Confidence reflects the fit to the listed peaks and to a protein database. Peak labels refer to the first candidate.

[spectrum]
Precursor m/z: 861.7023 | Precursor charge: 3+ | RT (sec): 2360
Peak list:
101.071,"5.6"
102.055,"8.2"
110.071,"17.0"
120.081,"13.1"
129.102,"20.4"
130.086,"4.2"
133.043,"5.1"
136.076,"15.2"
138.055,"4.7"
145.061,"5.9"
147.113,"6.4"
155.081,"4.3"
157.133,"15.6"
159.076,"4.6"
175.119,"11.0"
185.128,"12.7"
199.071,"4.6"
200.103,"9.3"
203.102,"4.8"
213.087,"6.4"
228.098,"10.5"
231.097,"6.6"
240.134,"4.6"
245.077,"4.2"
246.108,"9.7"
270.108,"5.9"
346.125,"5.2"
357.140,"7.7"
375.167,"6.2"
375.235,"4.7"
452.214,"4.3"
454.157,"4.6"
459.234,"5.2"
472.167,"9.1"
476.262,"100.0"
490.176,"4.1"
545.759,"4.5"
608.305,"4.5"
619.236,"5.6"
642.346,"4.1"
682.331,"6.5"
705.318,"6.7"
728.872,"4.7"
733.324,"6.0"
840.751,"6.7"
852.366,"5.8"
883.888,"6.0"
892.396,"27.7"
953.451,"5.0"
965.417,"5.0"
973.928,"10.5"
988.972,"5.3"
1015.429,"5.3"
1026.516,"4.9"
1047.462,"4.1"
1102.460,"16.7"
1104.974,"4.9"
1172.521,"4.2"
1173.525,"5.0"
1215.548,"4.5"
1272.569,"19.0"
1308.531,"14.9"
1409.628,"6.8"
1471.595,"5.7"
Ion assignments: [(175.119, "y1 +R"), (476.262, "y4 +PGF"), (852.366, "y7 +TC(cam)D"), (1015.429, "y8 +Y"), (1102.460, "y9 +S"), (1215.548, "y10 +I"), (1272.569, "y11 +G"), (1409.628, "y12 +H"), (705.318, "y12^2"), (892.396, "y15^2 +PYN"), (973.928, "y16^2 +Y"), (1047.462, "y17^2 +F"), (1104.974, "y18^2 +D"), (145.061, "b2 +SG"), (246.108, "b3 +T"), (490.176, "b5 +ED"), (459.234, "y4-17"), (883.888, "y15-17^2"), (965.417, "y16-17^2"), (228.098, "b3-18"), (357.140, "b4-18"), (472.167, "b5-18"), (619.236, "b6-18"), (155.081, "internal-PG"), (159.076, "internal-GT"), (203.102, "internal-TE-28"), (213.087, "internal-DP"), (231.097, "internal-TE"), (245.077, "internal-ED"), (270.108, "internal-DPG"), (346.125, "internal-TED"), (375.167, "internal-PYN"), (682.331, "internal-PYNHGI"), (102.055, "E immonium"), (110.071, "H immonium"), (120.081, "F immonium"), (133.043, "C(cam) immonium"), (136.076, "Y immonium")]
Candidate sequences:
#1 SGTEDFYPYNHGISYTC(cam)DPGFR (prob. 99%)
Modifications: carbamidomethylation on C17
Error: +1.6 ppm
Measured neutral mass: 2582.085 Da
Cleavage: one end was not made by the enzyme
Order taken from the database: S1-G2, P8-N10, T16-D18, P19-F21

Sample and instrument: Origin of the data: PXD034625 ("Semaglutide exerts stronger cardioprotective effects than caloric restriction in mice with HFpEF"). Sample: Mus musculus. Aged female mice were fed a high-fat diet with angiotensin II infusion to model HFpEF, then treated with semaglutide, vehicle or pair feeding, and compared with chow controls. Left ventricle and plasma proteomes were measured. Recorded for this sample: material: blood plasma. enzyme=trypsin. Fragmentation used: HCD.